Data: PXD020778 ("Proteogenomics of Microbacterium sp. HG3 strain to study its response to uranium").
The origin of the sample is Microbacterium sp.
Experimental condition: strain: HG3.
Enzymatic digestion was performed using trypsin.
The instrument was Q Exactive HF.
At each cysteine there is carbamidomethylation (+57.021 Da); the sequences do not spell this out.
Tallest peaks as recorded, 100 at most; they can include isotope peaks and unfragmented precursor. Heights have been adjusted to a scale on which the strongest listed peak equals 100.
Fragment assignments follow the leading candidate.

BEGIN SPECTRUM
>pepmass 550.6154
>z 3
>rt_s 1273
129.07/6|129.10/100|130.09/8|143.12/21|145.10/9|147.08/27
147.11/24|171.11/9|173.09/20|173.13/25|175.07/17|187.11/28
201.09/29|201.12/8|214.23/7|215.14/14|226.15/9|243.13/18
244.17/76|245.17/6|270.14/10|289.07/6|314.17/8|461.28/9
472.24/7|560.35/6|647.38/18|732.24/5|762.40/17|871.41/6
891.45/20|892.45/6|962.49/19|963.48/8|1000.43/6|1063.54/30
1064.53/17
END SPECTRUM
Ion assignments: 147.11 y1, 461.28 y4, 560.35 y5, 647.38 y6, 762.40 y7, 891.45 y8, 962.49 y9, 1063.54 y10, 175.07 b2, 129.10 y1-H2O, 130.09 y1-NH3, 270.14 b3-H2O, 147.08 a2, 314.17 internal-IEA, 892.45 y8 M+1
Top hit: SSIEAVTAEDSVSARK, probability 0.99
Mods: none; Elemental formula: C67H116N20O28; Calculated mass: 1648.8268 Da; Matched intensity: 49%; Bonds covered: 9 of 15; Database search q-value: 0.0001; Precursor neutral mass: 1648.824 Da